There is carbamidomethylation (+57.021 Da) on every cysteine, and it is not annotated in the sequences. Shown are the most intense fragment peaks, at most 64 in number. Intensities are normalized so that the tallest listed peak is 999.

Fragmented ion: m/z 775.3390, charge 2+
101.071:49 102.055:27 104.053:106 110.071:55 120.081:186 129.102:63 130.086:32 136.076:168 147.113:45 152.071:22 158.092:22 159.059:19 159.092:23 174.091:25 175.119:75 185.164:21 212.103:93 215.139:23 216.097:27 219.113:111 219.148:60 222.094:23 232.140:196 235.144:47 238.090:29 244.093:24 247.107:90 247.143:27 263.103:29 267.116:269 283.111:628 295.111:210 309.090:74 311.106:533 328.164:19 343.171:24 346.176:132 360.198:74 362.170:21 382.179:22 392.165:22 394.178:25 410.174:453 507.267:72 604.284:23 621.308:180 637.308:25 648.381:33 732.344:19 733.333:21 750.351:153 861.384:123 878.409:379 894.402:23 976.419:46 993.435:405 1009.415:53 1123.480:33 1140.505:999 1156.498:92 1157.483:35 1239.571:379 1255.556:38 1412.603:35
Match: M[Oxidation]YVFDQENFQGR (0.99)
Modified residues: oxidation on M1; Monoisotopic mass: 1548.6667 Da; Share of listed intensity explained: 79%; Bond coverage: 10 of 11; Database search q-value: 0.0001; Neutral mass: 1548.663 Da; Residues whose order the peaks leave open: M1-Y2
Peaks accounted for: y9 = 1140.51 | a2 = 283.11 | b2 = 311.11 | b3 = 410.17 | y8 = 993.44 | y10 = 1239.57 | y7 = 878.41 | y2 = 232.14 | imm F = 120.08 | y5 = 621.31 | imm Y = 136.08 | y6 = 750.35 | b3-CH4SO = 346.18 | y7-NH3 = 861.38 | imm M = 104.05 | b2-CH4SO = 247.11 | y1 = 175.12 | y3 = 360.20 | y4 = 507.27 | internal-VF-CO = 219.15 | imm Q = 101.07 | y8-NH3 = 976.42 | y9-NH3 = 1123.48 | internal-FD = 263.10 | imm E = 102.06 | internal-DQ-CO = 216.10 | internal-VF = 247.14 | internal-DQ = 244.09 | y3-NH3 = 343.17 | y5-NH3 = 604.28 | a3 = 382.18 | b3-H2O = 392.17 | y1-NH3 = 158.09 | internal-VFD = 362.17 | y6-H2O = 732.34

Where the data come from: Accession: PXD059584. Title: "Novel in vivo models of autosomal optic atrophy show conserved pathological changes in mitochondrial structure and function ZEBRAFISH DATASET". Organism of origin: Danio rerio. Sample conditions: material: larval heads. Protein cleavage by trypsin. Instrument | Q Exactive. Multiply charged fragments may be listed at their singly charged m/z, since the data were charge-deconvoluted.